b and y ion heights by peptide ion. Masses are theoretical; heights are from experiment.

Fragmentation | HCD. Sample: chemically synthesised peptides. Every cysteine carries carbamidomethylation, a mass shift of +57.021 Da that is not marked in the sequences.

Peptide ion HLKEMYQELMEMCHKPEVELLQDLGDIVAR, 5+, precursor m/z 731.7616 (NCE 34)
127.087=0.013 (b3^3)
175.119=0.154 (y1)
246.156=0.097 (y2)
251.150=0.290 (b2)
320.168=0.013 (b5^2)
345.224=0.196 (y3)
372.224=0.028 (y7^2)
379.245=0.031 (b3)
401.699=0.018 (b6^2)
458.309=0.386 (y4)
465.729=0.034 (b7^2)
508.288=0.021 (b4)
530.250=0.123 (b8^2)
573.336=0.192 (y5)
586.792=0.121 (b9^2)
630.357=1.000 (y6)
639.328=0.049 (b5)
652.312=0.055 (b10^2)
716.834=0.064 (b11^2)
738.998=0.041 (b17^3)
743.441=0.250 (y7)
782.354=0.038 (b12^2)
802.392=0.043 (b6)
815.035=0.078 (b19^3)
852.730=0.114 (b20^3)
858.468=0.373 (y8)
890.425=0.039 (b21^3)
930.450=0.036 (b7)
930.899=0.027 (b14^2)
971.453=0.053 (b23^3)
986.527=0.153 (y9)
994.946=0.029 (b15^2)
1059.493=0.039 (b8)
1099.611=0.020 (y10)
1172.577=0.032 (b9)

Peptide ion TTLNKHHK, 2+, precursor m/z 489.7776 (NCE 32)
147.113=1.000 (y1)
203.103=0.279 (b2)
284.172=0.277 (y2)
388.730=0.319 (y6^2)
421.231=0.229 (y3)
439.254=0.175 (y7^2)
549.326=0.156 (y4)
663.369=0.308 (y5)
776.453=0.440 (y6)

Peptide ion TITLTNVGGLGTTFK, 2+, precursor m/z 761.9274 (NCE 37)
147.113=0.150 (y1)
215.139=0.972 (b2)
294.181=0.245 (y2)
316.187=0.486 (b3)
395.229=0.211 (y3)
429.271=0.024 (b4)
496.277=0.136 (y4)
497.272=0.019 (y10^2)
553.298=0.432 (y5)
666.382=0.133 (y6)
723.404=0.268 (y7)
780.425=1.000 (y8)
879.493=0.321 (y9)
993.536=0.293 (y10)
1094.584=0.426 (y11)
1207.668=0.098 (y12)
1308.716=0.186 (y13)